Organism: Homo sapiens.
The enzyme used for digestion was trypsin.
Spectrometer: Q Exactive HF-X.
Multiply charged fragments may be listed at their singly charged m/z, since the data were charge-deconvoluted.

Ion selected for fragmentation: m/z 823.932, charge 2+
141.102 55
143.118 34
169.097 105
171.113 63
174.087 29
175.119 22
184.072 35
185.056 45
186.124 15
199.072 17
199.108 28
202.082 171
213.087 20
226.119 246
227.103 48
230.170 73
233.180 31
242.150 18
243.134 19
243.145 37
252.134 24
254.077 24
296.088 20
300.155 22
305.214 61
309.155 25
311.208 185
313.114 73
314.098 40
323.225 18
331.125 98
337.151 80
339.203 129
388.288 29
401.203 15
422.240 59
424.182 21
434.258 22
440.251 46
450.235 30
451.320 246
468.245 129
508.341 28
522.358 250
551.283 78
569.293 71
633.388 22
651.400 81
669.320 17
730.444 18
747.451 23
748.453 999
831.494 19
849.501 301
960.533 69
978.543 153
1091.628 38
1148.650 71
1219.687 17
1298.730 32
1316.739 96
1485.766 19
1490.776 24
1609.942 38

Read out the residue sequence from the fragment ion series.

The precursor is at m/z 823.932, its charge is 2+, and its neutral mass is 1645.849 Da.

In the y series, reading runs from the C-terminus and begins at water plus a proton (19.018):
y1 451.320: +432.302 = K(+304.21)
y2 522.358: +71.038 = A
y3 651.400: +129.042 = E
y4 748.453: +97.053 = P
y5 849.501: +101.048 = T
y6 978.543: +129.042 = E
y7 1091.628: +113.085 = L/I
y8 1148.650: +57.022 = G
y9 1219.687: +71.037 = A
y10 1316.739: +97.052 = P
From the end of the y ladder to the whole peptide (MH+): 330.12 = an unassigned stretch

b series from the N-terminal end, starting value H+ (1.007):
b2 202.082: +201.075 = a gap, perhaps N + S
b3 331.125: +129.043 = E
b? 669.320: +338.195 = an unassigned stretch

So far the sequence reads [gap 201.075]EPAGLETPEAK(+304.21), with masses in place of the unread parts. L is written for L/I.

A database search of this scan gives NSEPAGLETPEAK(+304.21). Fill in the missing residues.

Gap 201.075 -> NS (201.075)
Whole peptide: calculated 1645.848 Da, measured 1645.849.

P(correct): 99%
Marked peaks: y1 (451.320); y2 (522.358); y3 (651.400); y4 (748.453); y5 (849.501); y6 (978.543); y7 (1091.628); y8 (1148.650); y9 (1219.687); y10 (1316.739); b2 (202.082); b3 (331.125); b7 (669.320); y3-H2O (633.388); y4-H2O (730.444); y5-H2O (831.494); y6-H2O (960.533); y10-H2O (1298.730); b2-H2O (184.072); b2-NH3 (185.056); b3-H2O (313.114); b3-NH3 (314.098); a2 (174.087); PA-CO internal (141.102); GL-CO internal (143.118); PA internal (169.097); GL internal (171.113); TP internal (199.108); PAG internal (226.119); EP internal (227.103); AGL internal (242.150); LE internal (243.134); GLE internal (300.155); PAGL internal (339.203); GLET internal (401.203); PAGLE internal (468.245); PAGLET internal (569.293); whole tag (305.214)